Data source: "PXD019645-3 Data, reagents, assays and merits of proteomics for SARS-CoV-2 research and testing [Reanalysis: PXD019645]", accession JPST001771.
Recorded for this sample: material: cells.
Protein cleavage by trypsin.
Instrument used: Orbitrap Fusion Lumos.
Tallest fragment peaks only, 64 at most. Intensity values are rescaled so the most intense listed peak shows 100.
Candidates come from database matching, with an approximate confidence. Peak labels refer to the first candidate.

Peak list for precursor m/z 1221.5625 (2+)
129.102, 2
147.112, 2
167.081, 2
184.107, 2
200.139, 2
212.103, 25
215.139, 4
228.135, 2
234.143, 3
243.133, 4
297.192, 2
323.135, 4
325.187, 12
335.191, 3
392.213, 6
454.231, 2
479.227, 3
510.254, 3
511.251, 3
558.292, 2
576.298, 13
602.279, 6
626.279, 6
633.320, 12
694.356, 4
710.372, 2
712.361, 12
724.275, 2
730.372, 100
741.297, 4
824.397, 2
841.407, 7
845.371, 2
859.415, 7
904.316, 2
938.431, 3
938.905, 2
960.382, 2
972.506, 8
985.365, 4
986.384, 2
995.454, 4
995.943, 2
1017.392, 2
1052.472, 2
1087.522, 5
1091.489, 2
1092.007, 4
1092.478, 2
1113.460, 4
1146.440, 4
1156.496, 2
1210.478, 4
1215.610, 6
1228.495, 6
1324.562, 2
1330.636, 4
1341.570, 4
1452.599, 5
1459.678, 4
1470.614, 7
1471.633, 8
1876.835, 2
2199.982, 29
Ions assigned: y(1) +K at 147.11, y(2) +S at 234.14, y(3) +T at 335.19, y(4) +G at 392.21, y(6) +PS at 576.30, y(7) +G at 633.32, y(8) +P at 730.37, y(9) +E at 859.42, y(10) +L at 972.51, y(11) +D at 1087.52, y(12) +K at 1215.61, y(13) +D at 1330.64, y(14) +E at 1459.68, y(16)(2+) +DD at 845.37, y(21) at 2199.98, b(2) +LE at 243.13, b(4) +PN at 454.23, b(13) at 1470.61, y(1)-H2O at 129.10, y(6)-H2O at 558.29, y(8)-H2O at 712.36, y(9)-H2O at 841.41, y(21)-H2O(2+) at 1091.49, y(22)-NH3(2+) at 1156.50, b(11)-NH3 at 1210.48, b(13)-H2O at 1452.60, a(2) at 215.14, internal-PN-CO at 184.11, internal-NL-CO at 200.14, internal-PN at 212.10, internal-NL at 228.14, internal-PNL at 325.19, internal-PNLGE at 511.25, internal-PNLGED at 626.28
Best candidate: LEPNLGEDDEDKDLEPGPSGTSK (almost certain)
Mods: none
Theoretical neutral mass: 2441.1082 Da
Precursor error: +0.9 ppm
Share of listed intensity explained: 77%
Observed mass: 2441.110 Da